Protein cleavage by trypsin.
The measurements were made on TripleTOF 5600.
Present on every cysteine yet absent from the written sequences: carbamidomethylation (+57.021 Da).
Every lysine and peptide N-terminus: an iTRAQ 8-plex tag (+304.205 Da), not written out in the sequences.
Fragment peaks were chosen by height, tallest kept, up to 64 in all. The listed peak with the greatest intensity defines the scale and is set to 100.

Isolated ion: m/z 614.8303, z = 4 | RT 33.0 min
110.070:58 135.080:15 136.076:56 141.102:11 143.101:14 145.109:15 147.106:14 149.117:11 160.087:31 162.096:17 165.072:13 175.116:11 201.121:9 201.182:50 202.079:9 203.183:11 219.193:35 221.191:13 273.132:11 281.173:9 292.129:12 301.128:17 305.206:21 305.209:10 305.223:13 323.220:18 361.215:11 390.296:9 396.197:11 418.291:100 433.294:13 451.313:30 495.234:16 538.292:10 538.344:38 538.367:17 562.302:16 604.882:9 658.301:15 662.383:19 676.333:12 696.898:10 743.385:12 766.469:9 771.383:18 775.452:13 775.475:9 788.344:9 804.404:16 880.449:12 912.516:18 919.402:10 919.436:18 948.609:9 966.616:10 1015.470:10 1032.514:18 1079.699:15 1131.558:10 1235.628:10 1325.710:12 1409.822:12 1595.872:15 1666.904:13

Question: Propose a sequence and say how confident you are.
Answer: IPPYHYIHVLDQNSNVSR
Reliability: 99%

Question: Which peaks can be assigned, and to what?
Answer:
* 175.116 = y1
* 361.215 = y3
* 562.302 = y5
* 676.333 = y6
* 804.404 = y7
* 919.436 = y8
* 1032.514 = y9
* 1131.558 = y10
* 418.291 = b1
* 775.475 = b4
* 912.516 = b5
* 538.292 = b6²⁺
* 1325.710 = b8
* 273.132 = y5-NH3²⁺
* 1015.470 = y9-NH3
* 390.296 = a1
* 495.234 = PPYH internal
* 110.070 = immonium H
* 136.076 = immonium Y
* 305.209 = tag ion

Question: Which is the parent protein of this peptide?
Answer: Major vault protein (Mvp, Q9EQK5), residues 10 to 27.

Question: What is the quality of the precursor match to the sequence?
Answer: The calculated value is m/z 614.8302, and the resulting error is +0.2 ppm.

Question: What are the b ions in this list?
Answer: b1, b4, b5, b6 and b8.

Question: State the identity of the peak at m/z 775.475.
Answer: At m/z 775.475 the ion is b4, which denotes the first 4 residues (IPPY), charge 1+.